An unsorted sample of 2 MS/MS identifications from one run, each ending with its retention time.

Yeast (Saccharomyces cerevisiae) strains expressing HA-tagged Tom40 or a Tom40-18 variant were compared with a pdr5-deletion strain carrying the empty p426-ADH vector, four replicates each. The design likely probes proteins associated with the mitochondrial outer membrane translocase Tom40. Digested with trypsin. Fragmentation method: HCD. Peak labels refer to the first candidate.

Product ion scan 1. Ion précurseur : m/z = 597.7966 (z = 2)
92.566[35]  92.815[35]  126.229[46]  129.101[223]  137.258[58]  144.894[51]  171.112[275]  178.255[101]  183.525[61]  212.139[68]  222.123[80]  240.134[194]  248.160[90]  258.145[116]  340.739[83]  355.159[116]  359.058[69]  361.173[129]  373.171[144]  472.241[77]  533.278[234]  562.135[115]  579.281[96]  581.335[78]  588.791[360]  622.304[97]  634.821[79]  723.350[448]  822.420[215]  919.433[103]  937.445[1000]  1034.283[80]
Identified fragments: 129.101 (y1-H2O) | 240.134 (b2-H2O) | 248.160 (y2) | 258.145 (b2) | 355.159 (b3-H2O) | 361.173 (SATT internal) | 373.171 (b3) | 472.241 (b4) | 533.278 (y10++) | 588.791 (precursor-H2O++) | 622.304 (y6) | 723.350 (y7) | 822.420 (y8) | 919.433 (y9-H2O) | 937.445 (y9)
Best hit: (+42.01)-SKDVTDSATTK 85%; another sequence or form 15%
Elution time: 37.7 minutes

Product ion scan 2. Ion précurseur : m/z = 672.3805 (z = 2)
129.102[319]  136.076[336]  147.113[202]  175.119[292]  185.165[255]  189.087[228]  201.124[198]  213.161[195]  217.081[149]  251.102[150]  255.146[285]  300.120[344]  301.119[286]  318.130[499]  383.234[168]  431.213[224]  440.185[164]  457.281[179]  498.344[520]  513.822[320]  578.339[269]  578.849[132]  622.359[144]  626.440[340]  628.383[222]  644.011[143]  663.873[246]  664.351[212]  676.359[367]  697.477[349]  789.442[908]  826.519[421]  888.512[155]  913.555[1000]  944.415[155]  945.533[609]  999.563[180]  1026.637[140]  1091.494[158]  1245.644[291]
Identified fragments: 175.119 (y1) | 189.087 (b2) | 201.124 (LS internal) | 217.081 (SE internal) | 300.120 (b3-H2O) | 318.130 (b3) | 431.213 (b4) | 457.281 (y8++) | 498.344 (y4) | 513.822 (y9++) | 578.339 (y10++) | 626.440 (y5) | 663.873 (precursor-NH3++) | 697.477 (y6) | 826.519 (y7) | 913.555 (y8) | 1026.637 (y9)
Best hit: TSELSEAKPLIR 99%
Elution time: 67.3 minutes